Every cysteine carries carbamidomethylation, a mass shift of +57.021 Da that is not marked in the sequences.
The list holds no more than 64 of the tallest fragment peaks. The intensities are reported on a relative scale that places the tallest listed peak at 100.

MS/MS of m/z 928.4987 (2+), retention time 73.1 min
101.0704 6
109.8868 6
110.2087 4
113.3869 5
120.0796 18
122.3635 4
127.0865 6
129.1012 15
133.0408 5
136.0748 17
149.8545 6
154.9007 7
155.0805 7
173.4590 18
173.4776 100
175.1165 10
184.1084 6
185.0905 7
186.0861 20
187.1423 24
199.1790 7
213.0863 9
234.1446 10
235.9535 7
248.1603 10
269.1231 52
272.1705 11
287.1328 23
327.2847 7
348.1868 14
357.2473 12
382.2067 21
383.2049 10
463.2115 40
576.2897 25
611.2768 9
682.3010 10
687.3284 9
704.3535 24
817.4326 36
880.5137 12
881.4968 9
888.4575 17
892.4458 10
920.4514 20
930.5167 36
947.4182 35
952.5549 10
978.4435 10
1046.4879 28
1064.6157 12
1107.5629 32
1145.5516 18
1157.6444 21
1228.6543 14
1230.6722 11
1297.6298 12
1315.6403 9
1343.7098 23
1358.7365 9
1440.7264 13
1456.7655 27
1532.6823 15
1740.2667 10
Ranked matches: {"NATINNANILLQIDNSK": "confident"}
Modified residues: none
Elemental formula: C78H134N24O28
Share of listed intensity explained: 37%
Bonds covered: 11 of 16
Residues whose order the peaks leave open: N1-A2, N5-A7, N8-I9, S16-K17
Fragment ions:
* 234.1446 = y2 +SK
* 348.1868 = y3 +N
* 463.2115 = y4 +D
* 576.2897 = y5 +I
* 704.3535 = y6 +Q
* 817.4326 = y7 +L
* 930.5167 = y8 +L
* 1157.6444 = y10 +NI
* 1456.7655 = y13 +NNA
* 186.0861 = b2 +NA
* 287.1328 = b3 +T
* 129.1012 = y1-H2O
* 687.3284 = y6-NH3
* 269.1231 = b3-H2O
* 382.2067 = b4-H2O
* 611.2768 = b6-NH3
* 101.0704 = imm. Q

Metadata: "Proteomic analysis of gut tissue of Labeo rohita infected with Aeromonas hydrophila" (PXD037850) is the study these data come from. Taxonomy: Labeo rohita. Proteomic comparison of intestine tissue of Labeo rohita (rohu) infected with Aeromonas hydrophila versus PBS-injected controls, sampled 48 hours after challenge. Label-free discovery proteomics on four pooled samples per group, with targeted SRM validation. Sample details: material: intestine tissue; treatment: vehicle (PBS injection); time: 48 hours post infection. Digestion of the proteins employed trypsin. Mass spectrometer: Orbitrap Fusion. Fragmentation method: HCD.